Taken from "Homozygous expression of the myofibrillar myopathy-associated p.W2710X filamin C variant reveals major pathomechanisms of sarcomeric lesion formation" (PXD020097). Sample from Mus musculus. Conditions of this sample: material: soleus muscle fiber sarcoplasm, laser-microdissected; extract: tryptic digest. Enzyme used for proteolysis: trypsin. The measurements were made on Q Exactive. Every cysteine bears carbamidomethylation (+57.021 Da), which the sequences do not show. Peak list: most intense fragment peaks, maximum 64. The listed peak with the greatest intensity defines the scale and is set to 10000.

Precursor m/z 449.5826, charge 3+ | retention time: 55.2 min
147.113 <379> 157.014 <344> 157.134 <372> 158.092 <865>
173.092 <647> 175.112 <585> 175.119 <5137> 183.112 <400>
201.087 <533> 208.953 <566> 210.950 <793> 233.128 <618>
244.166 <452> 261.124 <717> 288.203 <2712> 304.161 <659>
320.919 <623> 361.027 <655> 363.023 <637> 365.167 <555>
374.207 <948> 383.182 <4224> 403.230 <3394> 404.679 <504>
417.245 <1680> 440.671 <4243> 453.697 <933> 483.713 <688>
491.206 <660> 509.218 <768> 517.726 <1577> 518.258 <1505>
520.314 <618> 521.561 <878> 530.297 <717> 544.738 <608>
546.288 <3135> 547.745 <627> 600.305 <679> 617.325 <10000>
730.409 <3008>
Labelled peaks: 175.119 -> y1 +R; 288.203 -> y2 +L; 417.245 -> y3 +E; 546.288 -> y4 +E; 617.325 -> b5; 730.409 -> b6 +L; 158.092 -> y1-NH3; 600.305 -> b5-NH3; 173.092 -> internal AE-CO; 201.087 -> internal AE; 233.128 -> internal PY-CO; 261.124 -> internal PY; 374.207 -> internal PYI
Call: DKPYILAEELR (confident, 99%)
PTMs: none | Calculated mass: 1345.7242 Da | Error: +1.3 ppm | Intensity explained: 51% | Cleavages seen: 6 of 10 | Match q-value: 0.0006 | Organism: Mus musculus | Measured neutral mass: 1345.726 Da | Peptide ends: one end was not made by the enzyme